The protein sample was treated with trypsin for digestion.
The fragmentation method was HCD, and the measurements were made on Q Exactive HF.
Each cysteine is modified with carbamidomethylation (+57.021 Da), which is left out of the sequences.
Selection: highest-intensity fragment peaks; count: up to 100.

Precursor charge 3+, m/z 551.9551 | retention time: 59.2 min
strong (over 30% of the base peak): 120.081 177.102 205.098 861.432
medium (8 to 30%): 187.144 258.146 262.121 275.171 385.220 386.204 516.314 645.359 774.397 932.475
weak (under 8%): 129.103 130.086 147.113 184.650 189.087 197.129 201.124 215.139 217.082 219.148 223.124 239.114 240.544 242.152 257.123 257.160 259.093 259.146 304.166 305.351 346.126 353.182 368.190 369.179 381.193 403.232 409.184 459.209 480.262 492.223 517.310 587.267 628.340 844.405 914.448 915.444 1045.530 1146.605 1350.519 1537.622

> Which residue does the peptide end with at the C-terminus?
Residue: lysine (K).

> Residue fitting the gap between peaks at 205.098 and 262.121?
The gap is 57.023, which matches glycine (G), residue mass 57.021.

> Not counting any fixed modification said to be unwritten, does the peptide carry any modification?
No.

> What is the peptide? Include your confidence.
- GFGFVTLASEELQQK 99%

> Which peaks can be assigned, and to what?
120.081 imm(F); 129.103 y_1-18; 130.086 y_1-17; 147.113 y_1; 177.102 a_2; 187.144 internal TL-28; 189.087 internal SE-28; 197.129 internal TL-18; 201.124 internal VT; 205.098 b_2; 215.139 internal TL; 217.082 internal SE; 242.152 internal LQ; 257.123 internal QQ; 257.160 y_2-18; 258.146 y_2-17; 259.093 internal EE; 262.121 b_3; 275.171 y_2; 304.166 internal GFV; 346.126 internal SEE; 381.193 a_4; 385.220 y_3-18; 386.204 y_3-17; 403.232 y_3; 409.184 b_4; 459.209 internal SEEL; 516.314 y_4; 628.340 y_5-17; 645.359 y_5; 774.397 y_6; 844.405 y_7-17; 861.432 y_7; 914.448 y_8-18; 915.444 y_8-17; 932.475 y_8; 1146.605 y_10